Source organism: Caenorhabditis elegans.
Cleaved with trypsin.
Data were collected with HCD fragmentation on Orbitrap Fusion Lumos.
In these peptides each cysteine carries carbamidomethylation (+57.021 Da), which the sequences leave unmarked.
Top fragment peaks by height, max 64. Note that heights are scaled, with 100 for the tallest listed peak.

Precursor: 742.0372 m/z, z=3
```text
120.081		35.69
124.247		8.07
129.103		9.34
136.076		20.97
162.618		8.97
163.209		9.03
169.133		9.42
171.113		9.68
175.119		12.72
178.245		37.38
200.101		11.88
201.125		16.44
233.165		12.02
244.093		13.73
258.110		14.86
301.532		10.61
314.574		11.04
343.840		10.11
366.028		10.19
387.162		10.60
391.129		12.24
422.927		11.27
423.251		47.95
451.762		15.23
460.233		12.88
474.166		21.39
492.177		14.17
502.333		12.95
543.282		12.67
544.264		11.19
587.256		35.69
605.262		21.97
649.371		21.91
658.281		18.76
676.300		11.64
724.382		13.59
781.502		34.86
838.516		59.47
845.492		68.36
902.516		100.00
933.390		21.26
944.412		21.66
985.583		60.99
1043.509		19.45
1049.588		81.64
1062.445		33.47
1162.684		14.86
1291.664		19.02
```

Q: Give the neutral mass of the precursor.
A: From (m/z − 1.00728) × 3 we get 2223.090 Da.

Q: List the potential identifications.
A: {"DQM[+15.9949]TIAQEEIFGPVM[+15.9949]TIIR": "99%"}

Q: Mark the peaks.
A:
| m/z | ion |
|---|---|
| 120.081 | immonium F |
| 175.119 | y1+ |
| 200.101 | int. AQ |
| 244.093 | b2+ |
| 258.110 | int. QE |
| 391.129 | b3+ |
| 423.251 | y7++ |
| 451.762 | y8++ |
| 474.166 | b4-H2O+ |
| 492.177 | b4+ |
| 502.333 | y4+ |
| 587.256 | b5-H2O+ |
| 605.262 | b5+ |
| 649.371 | y5+ |
| 658.281 | b6-H2O+ |
| 676.300 | b6+ |
| 838.516 | y8-CH4SO+ |
| 845.492 | y7+ |
| 902.516 | y8+ |
| 933.390 | b8+ |
| 985.583 | y9-CH4SO+ |
| 1049.588 | y9+ |
| 1062.445 | b9+ |

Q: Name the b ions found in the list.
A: b2, b3, b4, b5, b6, b8 and b9.

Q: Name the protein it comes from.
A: Aldehyde dehydrogenase domain-containing protein (alh-1, Q20780), residues 401 to 419.

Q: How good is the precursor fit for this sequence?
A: From the calculated m/z, 742.0378, an error of -0.8 ppm follows.